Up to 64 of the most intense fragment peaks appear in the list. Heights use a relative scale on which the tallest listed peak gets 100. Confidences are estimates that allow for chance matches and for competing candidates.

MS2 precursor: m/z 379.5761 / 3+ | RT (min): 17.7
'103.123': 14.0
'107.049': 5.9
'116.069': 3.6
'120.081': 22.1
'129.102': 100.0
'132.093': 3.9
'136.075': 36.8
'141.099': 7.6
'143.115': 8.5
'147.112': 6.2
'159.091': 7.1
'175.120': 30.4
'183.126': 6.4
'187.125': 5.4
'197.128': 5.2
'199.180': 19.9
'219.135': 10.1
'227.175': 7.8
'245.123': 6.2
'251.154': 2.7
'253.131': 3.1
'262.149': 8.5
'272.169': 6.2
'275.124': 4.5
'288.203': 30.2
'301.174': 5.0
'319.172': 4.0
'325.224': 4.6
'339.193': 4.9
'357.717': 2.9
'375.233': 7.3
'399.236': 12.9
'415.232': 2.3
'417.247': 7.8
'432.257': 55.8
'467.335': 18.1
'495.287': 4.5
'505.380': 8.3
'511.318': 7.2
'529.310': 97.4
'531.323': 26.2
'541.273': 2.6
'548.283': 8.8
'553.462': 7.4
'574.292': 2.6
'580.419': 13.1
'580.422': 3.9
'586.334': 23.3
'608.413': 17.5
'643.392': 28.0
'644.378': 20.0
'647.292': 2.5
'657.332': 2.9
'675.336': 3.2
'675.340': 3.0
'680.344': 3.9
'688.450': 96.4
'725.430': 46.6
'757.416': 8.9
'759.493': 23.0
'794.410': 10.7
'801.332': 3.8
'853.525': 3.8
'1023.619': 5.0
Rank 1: LGLKPVPGISR
Confidence: confident
Competing matches: none
Calculated monoisotopic mass: 1135.7077 Da
Mass error: -1.1 ppm
Intensity explained: 30%
Backbone bonds with an ion: 7 of 10
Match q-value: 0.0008
Precursor neutral mass: 1135.706 Da
Order not fixed by the main ion series: L1-L3, P5-V6
Annotation:
- y1+ +R, 175.120
- y2+ +S, 262.149
- y3+ +I, 375.233
- y4+ +G, 432.257
- y5+ +P, 529.310
- y7+ +PV, 725.430
- y8+ +K, 853.525
- b6+, 608.413
- y2-NH3+, 245.123
- y4-NH3+, 415.232
- a6+, 580.419
- internal KPV, 325.224

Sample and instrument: The protease here was trypsin.